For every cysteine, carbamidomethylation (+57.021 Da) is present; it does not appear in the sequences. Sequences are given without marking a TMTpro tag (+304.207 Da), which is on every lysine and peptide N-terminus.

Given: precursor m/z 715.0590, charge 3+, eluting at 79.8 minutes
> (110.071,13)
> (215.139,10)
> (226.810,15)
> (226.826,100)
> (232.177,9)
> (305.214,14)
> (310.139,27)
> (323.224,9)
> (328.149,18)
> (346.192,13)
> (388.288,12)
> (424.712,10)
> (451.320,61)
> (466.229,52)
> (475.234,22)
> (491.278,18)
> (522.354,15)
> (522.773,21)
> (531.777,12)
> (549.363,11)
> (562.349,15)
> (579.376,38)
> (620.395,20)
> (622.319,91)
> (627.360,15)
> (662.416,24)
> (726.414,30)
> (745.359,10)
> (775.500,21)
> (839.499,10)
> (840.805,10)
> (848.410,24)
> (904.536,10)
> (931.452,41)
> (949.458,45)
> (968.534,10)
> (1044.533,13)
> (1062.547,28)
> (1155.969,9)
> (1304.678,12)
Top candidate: GEMPETLLEIM[Oxidation]QK (99%)
Chemical formula: C81[13C]14H161N17[15N]4O29S2; Monoisotopic mass: 2142.1562 Da; Precursor error: -0.5 ppm; Backbone bonds with an ion: 10 of 12; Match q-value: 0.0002; Residues the ladder does not order: G1-E2, P4-E5
Annotated peaks:
- y1, 451.320
- y2, 579.376
- y3, 726.414
- y4, 839.499
- y5, 968.534
- b2, 491.278
- b3, 622.319
- b5, 848.410
- b6, 949.458
- b7, 1062.547
- b9, 1304.678
- y2-17, 562.349
- y3-64, 662.416
- y4-64, 775.500
- y5-64, 904.536
- b6-18, 931.452
- b7-18, 1044.533
- internal TL, 215.139
- internal PET-18, 310.139
- internal PET, 328.149
- tag ion, 305.214

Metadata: Digest: trypsin. Instrument: Orbitrap Fusion Lumos.